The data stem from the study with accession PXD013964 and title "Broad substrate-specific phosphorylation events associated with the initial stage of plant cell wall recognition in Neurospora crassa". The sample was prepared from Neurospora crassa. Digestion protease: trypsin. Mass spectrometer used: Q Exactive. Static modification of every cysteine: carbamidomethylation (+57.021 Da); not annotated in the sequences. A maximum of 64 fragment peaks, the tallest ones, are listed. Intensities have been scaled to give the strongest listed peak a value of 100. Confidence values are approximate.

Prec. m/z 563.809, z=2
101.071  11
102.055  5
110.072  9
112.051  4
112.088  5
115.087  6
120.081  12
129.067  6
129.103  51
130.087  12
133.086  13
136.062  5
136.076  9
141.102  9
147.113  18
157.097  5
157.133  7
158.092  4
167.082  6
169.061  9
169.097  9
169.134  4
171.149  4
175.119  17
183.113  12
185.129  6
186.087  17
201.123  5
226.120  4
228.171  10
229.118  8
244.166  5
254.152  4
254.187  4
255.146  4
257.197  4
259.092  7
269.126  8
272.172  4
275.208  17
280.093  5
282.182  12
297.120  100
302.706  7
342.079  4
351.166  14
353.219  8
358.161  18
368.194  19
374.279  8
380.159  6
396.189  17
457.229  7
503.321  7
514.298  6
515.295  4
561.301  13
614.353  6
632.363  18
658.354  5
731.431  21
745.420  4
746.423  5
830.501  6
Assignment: (pyro)-QGQVVEEVKK
Estimated confidence: near certain, 99%
Modified residues: cyclisation to pyroglutamate on the N-terminus
Elemental formula: C49H83N13O17
Calculated mass: 1125.6030 Da
Intensity explained: 54%
Bond coverage: 8 of 9
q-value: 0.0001
Protein's organism: Neurospora crassa
Measured neutral mass: 1125.603 Da
Peak annotations:
ion	m/z
immonium Q	101.071
immonium E	102.055
y1-H2O	129.103
y1-NH3	130.087
y1	147.113
b2	169.061
y2-H2O	257.197
a3	269.126
y2	275.208
b3-NH3	280.093
b3	297.120
int VEE	358.161
a4	368.194
y3	374.279
b4	396.189
int VVEE	457.229
y4	503.321
y5-H2O	614.353
y5	632.363
y6	731.431
y7	830.501